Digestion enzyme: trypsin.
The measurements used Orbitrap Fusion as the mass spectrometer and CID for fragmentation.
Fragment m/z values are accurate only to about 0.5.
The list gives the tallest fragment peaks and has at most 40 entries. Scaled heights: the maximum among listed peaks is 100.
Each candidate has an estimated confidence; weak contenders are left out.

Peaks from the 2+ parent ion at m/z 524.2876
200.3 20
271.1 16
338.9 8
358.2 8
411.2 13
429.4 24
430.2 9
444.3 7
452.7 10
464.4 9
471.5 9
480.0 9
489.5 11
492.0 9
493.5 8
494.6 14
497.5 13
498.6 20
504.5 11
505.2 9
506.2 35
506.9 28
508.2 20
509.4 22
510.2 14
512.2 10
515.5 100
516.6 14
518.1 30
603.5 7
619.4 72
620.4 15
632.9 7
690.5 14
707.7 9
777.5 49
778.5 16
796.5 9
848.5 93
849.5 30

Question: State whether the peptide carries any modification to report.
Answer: Yes, as follows: a heavy SILAC label on K11.

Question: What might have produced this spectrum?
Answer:
- AQASAPAQAPK[Label:13C(6)15N(2)]: firm, 99%

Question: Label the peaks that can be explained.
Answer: 200.3 = b(2), 271.1 = b(3), 358.2 = b(4), 411.2 = b(5)-H2O, 429.4 = b(5), 430.2 = b(5) isotope, 508.2 = b(6)-H2O, 509.4 = b(6)-NH3, 515.5 = precursor-H2O++, 619.4 = y(6), 620.4 = y(6) isotope, 690.5 = y(7), 777.5 = y(8), 796.5 = b(9), 848.5 = y(9), 849.5 = y(9) isotope

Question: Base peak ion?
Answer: Peak at m/z 515.5, assigned precursor-H2O++: the whole peptide after loss of water.

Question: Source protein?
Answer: Large ribosomal subunit protein eL29 (Rpl29, P47915), residues 135 to 145.